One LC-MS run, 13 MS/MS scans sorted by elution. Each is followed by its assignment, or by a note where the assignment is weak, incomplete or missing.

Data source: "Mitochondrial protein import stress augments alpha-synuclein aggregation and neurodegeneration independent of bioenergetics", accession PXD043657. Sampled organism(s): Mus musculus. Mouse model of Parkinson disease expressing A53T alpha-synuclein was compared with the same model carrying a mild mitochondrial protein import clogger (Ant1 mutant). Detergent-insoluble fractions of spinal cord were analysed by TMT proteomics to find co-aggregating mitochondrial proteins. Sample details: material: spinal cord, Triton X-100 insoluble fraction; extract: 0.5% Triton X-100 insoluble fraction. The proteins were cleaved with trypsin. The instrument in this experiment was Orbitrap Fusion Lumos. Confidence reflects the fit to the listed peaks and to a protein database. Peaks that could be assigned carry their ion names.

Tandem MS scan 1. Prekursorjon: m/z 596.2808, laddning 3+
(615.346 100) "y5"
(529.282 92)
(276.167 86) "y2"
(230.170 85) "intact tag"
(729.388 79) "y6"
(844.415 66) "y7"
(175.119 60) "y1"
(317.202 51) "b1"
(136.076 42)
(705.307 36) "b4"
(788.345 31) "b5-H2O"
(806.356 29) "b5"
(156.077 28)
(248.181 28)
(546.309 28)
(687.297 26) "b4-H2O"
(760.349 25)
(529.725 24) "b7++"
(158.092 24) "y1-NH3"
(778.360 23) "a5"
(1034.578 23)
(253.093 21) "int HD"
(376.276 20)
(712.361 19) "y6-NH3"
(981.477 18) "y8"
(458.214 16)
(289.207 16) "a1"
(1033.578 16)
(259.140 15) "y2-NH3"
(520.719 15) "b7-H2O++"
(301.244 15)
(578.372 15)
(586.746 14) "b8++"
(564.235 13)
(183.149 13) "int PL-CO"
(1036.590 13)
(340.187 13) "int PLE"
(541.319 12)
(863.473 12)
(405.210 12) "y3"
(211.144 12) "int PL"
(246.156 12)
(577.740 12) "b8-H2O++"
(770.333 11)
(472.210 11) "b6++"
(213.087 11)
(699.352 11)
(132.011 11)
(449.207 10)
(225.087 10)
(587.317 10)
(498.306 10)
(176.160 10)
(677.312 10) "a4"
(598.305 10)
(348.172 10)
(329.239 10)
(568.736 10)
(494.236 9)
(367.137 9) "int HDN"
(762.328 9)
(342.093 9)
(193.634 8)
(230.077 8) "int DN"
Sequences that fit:
  (+229.16)-SP(+15.99)DC(+57.02)THDNPLETR	65%
  another sequence or form	35%

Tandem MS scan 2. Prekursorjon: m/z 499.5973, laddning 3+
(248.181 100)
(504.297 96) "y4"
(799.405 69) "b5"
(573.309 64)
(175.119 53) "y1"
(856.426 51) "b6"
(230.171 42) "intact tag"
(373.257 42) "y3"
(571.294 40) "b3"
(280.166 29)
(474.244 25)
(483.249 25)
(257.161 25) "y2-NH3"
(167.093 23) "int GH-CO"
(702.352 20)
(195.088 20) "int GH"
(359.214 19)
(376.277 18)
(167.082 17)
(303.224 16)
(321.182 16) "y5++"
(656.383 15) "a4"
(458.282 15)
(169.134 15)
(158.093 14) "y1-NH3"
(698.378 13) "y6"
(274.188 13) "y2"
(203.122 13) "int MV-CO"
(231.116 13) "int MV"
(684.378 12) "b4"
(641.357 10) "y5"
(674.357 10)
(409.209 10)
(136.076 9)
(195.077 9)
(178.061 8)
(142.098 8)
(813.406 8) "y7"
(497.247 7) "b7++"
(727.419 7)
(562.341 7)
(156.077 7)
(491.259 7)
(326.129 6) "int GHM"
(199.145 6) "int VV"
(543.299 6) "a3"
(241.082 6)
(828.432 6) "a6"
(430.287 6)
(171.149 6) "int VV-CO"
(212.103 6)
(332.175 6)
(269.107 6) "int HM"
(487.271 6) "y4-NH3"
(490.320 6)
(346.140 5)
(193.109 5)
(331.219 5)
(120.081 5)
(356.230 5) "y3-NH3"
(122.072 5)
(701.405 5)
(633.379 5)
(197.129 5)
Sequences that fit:
  (+229.16)-Q(-17.03)ETLDGHMVVR	65%
  another sequence or form	35%

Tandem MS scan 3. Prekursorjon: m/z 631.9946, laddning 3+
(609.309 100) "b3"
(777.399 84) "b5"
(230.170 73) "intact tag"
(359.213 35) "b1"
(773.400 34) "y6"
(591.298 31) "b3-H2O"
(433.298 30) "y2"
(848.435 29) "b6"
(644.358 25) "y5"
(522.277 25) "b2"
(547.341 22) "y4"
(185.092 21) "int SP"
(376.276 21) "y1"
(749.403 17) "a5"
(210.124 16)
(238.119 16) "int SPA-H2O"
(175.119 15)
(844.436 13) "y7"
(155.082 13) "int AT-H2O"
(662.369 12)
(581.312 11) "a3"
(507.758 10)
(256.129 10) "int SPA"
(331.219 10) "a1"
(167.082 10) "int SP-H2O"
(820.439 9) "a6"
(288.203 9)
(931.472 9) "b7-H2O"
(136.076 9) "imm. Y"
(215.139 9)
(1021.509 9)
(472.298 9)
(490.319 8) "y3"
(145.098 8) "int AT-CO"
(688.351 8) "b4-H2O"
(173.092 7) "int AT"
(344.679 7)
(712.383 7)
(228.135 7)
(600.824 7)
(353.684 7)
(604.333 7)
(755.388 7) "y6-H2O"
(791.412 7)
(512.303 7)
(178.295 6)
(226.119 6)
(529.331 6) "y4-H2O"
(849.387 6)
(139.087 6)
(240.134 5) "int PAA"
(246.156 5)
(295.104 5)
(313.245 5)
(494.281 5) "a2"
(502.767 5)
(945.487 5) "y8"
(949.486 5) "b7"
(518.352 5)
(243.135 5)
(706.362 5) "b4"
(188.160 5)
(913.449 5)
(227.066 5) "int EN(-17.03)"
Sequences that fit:
  (+229.16)-EYSPAATTAEN(-17.03)GGGK(+229.16)	75%
  another sequence or form	25%

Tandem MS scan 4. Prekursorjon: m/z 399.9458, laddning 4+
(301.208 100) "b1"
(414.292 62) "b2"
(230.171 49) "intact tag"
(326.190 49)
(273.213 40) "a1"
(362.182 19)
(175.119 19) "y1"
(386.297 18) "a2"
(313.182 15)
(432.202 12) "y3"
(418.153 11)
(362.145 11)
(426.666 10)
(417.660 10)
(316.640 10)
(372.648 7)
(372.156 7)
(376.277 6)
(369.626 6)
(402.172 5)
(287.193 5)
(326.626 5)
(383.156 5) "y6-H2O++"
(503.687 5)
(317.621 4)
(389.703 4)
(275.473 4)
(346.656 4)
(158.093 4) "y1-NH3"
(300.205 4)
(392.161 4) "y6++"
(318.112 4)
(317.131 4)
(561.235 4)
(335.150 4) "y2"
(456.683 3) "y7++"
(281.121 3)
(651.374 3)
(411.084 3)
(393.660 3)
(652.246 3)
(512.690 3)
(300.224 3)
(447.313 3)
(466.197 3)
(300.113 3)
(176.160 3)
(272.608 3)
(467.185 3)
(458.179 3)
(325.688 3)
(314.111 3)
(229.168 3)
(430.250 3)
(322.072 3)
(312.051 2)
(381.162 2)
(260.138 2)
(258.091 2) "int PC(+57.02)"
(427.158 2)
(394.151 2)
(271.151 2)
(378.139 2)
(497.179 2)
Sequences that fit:
  (+229.16)-ALVGDEAELPC(+57.02)R + a calcium ion in place of two protons (+37.947 Da) (site open)	90%
Source protein: Myelin-oligodendrocyte glycoprotein (Mog, Q61885)
Protein positions: 42-53
Species: Mus musculus

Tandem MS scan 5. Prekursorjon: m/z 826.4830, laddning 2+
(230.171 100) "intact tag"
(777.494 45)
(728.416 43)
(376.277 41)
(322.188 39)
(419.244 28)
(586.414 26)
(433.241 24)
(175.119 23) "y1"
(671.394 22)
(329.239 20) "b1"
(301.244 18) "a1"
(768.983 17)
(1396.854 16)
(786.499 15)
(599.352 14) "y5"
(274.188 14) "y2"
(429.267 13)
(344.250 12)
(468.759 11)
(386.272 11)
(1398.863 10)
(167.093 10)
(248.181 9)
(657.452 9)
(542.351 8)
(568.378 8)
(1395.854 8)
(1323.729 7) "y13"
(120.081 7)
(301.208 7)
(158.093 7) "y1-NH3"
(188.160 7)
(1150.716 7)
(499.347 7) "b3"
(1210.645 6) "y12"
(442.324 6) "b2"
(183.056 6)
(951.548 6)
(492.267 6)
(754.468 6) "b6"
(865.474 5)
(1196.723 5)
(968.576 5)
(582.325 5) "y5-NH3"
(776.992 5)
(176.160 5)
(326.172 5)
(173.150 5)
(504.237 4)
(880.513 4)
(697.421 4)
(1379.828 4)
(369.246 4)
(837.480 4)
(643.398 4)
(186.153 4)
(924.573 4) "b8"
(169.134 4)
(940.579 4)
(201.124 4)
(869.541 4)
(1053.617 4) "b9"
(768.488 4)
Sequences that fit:
  (+229.16)-VLGPTGVAEPVEVR	99%
Precursor mass error: +0.4 ppm
Intensity explained: 30%
Source protein: Filamin-C (Flnc, Q8VHX6)
Protein positions: 1482-1495
Species: Mus musculus
Cleavage: one end was not made by the enzyme

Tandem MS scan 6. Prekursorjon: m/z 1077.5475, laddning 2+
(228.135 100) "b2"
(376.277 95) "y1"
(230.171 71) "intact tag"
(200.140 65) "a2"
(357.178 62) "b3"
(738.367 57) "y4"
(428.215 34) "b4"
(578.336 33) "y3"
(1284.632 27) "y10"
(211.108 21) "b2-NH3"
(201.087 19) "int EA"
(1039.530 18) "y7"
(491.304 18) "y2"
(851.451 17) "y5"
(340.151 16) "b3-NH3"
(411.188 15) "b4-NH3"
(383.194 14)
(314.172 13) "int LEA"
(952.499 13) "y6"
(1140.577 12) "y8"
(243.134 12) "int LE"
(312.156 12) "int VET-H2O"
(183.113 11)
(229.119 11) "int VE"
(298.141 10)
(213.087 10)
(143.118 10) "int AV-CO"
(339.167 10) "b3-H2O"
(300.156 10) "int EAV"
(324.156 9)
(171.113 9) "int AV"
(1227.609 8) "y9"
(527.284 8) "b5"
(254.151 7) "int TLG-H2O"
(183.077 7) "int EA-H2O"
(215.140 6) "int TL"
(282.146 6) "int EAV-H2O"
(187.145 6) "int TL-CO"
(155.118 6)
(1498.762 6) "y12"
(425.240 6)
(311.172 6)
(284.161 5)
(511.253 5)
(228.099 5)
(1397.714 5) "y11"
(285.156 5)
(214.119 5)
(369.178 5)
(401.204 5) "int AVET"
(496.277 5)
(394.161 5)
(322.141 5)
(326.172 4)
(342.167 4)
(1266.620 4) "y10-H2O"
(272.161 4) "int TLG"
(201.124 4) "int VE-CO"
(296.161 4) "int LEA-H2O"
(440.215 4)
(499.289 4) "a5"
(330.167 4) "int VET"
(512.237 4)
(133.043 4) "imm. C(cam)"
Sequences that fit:
  NLEAVETLGSTSTIC(+57.02)SDK(+229.16)	99%
Precursor mass error: +3.7 ppm
Intensity explained: 87%

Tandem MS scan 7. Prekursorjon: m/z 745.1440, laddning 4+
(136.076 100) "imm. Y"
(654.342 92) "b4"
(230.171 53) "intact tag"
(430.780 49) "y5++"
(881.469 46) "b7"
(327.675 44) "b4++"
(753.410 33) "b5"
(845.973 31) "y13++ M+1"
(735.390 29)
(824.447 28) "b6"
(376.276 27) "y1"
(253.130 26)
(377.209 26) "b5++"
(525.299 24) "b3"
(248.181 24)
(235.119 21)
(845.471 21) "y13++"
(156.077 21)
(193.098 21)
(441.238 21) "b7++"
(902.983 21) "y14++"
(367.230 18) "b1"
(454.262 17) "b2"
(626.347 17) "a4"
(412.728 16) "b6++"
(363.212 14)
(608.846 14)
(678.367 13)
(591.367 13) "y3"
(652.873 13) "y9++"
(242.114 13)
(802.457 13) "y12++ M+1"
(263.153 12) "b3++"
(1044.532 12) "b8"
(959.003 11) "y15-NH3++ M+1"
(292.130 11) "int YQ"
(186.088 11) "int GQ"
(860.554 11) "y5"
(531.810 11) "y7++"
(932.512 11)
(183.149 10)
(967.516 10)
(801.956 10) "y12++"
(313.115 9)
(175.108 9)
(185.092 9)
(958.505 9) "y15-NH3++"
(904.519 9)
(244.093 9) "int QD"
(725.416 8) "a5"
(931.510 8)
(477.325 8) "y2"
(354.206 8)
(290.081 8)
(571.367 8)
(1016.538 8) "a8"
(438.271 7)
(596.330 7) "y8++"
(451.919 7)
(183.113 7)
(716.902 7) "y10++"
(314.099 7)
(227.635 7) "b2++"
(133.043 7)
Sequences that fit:
  (+229.16)-HSAEVAGYQDSIGQLESDLRNTK(+229.16) via the M+1 peak	99%
Intensity explained: 73%
Source protein: Alpha-internexin (Ina, P46660)
Protein positions: 347-369
Species: Mus musculus

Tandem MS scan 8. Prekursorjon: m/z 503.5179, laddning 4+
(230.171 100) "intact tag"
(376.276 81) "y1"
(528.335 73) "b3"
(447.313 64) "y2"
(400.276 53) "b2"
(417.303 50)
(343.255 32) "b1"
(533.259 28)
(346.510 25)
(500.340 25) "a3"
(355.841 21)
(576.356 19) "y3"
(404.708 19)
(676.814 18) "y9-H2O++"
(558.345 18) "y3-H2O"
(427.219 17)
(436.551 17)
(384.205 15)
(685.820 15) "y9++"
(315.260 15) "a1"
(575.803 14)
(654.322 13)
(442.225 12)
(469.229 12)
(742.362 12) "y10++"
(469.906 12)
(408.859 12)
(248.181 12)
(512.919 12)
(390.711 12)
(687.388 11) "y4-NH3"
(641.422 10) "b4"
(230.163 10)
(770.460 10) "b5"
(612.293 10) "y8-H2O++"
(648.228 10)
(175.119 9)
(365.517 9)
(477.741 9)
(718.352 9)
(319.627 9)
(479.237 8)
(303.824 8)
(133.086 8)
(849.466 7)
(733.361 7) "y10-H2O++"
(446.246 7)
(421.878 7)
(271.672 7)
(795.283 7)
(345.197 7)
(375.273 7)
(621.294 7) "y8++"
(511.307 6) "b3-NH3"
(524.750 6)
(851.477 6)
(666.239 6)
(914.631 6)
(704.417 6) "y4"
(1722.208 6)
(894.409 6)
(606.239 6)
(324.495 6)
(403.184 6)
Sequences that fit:
  (+229.16)-IGQLEEQLEQEAK(+229.16) with a calcium ion in place of two protons (+37.947 Da) (unlocalised)	90%
Source protein: Myosin-10 (Myh10, Q61879)
Protein positions: 1823-1835
Species: Mus musculus

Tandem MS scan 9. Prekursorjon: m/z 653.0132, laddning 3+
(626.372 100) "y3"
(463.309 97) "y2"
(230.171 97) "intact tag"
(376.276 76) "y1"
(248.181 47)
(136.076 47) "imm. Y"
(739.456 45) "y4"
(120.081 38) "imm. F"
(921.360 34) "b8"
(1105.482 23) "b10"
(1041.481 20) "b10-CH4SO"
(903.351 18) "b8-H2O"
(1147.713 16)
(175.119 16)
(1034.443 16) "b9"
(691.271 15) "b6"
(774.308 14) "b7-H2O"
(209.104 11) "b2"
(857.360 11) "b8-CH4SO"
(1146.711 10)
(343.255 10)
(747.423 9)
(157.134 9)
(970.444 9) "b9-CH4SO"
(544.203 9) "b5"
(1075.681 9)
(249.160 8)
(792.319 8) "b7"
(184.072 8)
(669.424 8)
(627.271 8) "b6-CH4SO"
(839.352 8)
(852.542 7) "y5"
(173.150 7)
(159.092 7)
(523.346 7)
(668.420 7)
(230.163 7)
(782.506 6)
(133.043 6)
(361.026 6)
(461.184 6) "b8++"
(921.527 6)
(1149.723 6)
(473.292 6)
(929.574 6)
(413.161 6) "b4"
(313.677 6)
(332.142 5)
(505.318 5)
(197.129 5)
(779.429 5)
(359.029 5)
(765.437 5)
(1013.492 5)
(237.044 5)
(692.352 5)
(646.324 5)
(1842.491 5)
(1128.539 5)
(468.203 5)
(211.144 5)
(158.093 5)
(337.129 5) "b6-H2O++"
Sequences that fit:
  AHM(+15.99)GMFTELAILYSK(+229.16)	90%
  AHMGM(+15.99)FTELAILYSK(+229.16)	10%
Localization is not certain.
Precursor mass error: +6.4 ppm
Intensity explained: 69%

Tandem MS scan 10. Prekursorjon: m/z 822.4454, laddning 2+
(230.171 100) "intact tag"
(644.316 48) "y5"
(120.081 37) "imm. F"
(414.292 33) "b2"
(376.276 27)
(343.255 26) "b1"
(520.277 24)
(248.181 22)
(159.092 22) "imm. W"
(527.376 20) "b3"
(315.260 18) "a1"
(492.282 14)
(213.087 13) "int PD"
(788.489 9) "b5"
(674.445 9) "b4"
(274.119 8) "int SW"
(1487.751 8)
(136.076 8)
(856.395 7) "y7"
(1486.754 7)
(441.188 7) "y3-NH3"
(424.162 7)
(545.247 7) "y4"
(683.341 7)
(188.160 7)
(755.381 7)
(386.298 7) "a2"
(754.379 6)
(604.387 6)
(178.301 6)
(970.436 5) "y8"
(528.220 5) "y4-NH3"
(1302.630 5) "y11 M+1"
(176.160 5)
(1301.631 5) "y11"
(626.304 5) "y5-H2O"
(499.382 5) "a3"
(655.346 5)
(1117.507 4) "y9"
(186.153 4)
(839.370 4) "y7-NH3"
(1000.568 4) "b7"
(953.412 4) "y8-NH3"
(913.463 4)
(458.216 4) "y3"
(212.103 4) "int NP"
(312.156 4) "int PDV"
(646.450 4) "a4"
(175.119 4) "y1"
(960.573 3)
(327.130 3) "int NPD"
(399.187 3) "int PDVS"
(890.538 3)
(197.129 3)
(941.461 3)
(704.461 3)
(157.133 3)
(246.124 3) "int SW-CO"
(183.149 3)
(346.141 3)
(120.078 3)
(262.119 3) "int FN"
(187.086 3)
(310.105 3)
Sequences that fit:
  (+229.16)-LALFNPDVSWD(-18.01)R	85%
  another sequence or form	15%
Precursor mass error: +5.6 ppm
Intensity explained: 69%
Source protein: Cytochrome c oxidase subunit NDUFA4 (Ndufa4, Q62425)
Protein positions: 36-47
Species: Mus musculus

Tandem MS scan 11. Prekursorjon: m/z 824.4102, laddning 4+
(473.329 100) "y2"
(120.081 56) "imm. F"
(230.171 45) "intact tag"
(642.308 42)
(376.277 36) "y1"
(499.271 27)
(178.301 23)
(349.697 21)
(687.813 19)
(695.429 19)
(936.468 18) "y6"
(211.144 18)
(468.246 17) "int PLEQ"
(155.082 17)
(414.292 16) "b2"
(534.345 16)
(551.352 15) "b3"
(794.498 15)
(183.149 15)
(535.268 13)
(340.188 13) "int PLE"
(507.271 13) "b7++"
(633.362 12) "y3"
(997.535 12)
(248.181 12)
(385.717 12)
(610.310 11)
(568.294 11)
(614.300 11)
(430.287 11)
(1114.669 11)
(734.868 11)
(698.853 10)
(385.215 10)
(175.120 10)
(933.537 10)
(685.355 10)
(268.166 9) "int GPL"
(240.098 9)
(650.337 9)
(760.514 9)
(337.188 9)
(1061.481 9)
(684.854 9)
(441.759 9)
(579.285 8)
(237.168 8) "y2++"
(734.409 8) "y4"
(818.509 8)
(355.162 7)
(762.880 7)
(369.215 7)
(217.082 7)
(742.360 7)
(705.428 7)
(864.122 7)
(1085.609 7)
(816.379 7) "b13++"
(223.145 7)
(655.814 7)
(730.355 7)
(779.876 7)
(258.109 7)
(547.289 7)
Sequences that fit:
  (+229.16)-AIHM(+31.99)ALDC(+57.02)C(+57.02)GIAGPLEQFISDTC(+57.02)PK(+229.16)	40%
  another sequence or form	60%

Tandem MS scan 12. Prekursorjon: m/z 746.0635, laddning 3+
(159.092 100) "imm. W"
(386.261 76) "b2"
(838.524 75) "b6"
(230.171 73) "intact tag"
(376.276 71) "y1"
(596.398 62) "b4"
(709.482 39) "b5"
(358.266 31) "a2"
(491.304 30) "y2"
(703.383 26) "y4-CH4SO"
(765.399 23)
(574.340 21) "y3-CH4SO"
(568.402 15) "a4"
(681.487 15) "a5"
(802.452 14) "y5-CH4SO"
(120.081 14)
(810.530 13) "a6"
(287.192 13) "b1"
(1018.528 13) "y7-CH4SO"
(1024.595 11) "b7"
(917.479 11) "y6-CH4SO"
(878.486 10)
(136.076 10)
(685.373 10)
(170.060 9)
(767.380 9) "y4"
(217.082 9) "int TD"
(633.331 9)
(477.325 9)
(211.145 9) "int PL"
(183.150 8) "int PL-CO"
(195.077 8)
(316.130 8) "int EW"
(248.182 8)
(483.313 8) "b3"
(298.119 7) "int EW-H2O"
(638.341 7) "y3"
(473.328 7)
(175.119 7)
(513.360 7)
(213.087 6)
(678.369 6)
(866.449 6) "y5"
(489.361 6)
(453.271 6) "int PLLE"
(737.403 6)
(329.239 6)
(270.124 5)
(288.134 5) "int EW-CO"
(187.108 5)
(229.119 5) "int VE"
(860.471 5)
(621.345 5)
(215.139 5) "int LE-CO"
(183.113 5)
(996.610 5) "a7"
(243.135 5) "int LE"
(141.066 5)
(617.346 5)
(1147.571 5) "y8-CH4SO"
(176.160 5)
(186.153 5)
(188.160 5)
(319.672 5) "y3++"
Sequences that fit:
  (+229.16)-GVPLLEWETDVEM(+15.99)DK(+229.16) via the M+1 peak	99%
Intensity explained: 80%

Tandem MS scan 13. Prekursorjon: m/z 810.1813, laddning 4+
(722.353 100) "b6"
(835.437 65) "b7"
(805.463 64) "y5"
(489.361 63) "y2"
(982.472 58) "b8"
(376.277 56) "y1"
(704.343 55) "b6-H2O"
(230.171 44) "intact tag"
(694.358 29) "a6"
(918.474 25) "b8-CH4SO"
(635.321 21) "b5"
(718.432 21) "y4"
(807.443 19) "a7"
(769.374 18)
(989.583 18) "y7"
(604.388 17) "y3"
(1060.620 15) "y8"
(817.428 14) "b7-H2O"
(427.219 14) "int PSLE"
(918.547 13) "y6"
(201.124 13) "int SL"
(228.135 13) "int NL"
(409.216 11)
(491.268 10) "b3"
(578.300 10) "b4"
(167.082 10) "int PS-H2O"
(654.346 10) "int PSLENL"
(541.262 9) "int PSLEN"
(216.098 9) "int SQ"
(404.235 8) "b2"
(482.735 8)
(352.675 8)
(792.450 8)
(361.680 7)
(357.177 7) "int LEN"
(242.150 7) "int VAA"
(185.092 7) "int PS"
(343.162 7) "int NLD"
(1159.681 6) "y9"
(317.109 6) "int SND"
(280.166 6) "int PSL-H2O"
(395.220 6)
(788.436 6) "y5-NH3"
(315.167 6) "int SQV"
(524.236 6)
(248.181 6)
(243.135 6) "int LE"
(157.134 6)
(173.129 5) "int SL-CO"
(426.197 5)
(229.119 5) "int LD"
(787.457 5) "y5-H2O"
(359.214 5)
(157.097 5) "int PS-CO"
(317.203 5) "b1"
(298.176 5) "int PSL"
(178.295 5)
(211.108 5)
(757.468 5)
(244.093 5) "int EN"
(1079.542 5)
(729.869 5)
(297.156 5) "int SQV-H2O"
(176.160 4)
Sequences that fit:
  (+229.16)-SSSSGSLM(+15.99)PSLENLDLSQVAAISNDLK(+229.16)	98%
Precursor mass error: +3.4 ppm
Intensity explained: 88%
Source protein: Neurofilament light polypeptide (Nefl, P08551)
Protein positions: 58-84
Species: Mus musculus
Cleavage: one end was not made by the enzyme